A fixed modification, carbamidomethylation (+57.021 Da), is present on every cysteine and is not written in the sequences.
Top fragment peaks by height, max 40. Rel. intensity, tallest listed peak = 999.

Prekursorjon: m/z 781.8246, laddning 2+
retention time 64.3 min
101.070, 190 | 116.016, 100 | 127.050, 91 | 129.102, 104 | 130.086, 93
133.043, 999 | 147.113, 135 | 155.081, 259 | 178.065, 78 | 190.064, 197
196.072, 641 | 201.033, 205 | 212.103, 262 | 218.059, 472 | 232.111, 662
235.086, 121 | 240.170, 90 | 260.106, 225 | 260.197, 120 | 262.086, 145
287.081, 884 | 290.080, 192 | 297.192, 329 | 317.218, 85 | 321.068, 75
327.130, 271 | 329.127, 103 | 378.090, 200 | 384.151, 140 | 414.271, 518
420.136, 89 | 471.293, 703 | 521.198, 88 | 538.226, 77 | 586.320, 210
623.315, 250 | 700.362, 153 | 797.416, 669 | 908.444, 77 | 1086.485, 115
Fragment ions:
147.113: y1 +K
260.197: y2 +I
317.218: y3 +G
414.271: y4 +P
471.293: y5 +G
586.320: y6 +D
700.362: y7 +N
797.416: y8 +P
1086.485: y10 +CE
218.059: b2 +GC
378.090: b3 +C
129.102: y1-H2O
130.086: y1-NH3
908.444: y9-H2O
190.064: a2
212.103: internal-GPG
327.130: internal-PND
384.151: internal-PNDG
420.136: internal-CCV
538.226: internal-PNDGPG
133.043: C(cam) immonium
Proposed peptide: GCCVCEPNDGPGIK - confident, 99%
Monoisotopic mass: 1561.6323 Da | Error: +1.5 ppm | Explained intensity: 55% | Cleavages seen: 11 of 13 | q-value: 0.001

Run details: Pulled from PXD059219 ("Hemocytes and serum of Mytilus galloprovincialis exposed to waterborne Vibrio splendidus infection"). Source species: Mytilus galloprovincialis. Conditions of this sample: run type: fraction series; material: hemocytes; tmt mix: 5 control and 5 Vibrio splendidus infected pools; fraction: high pH fraction 1. Protein digestion was performed with trypsin. Spectra from LTQ Orbitrap Elite.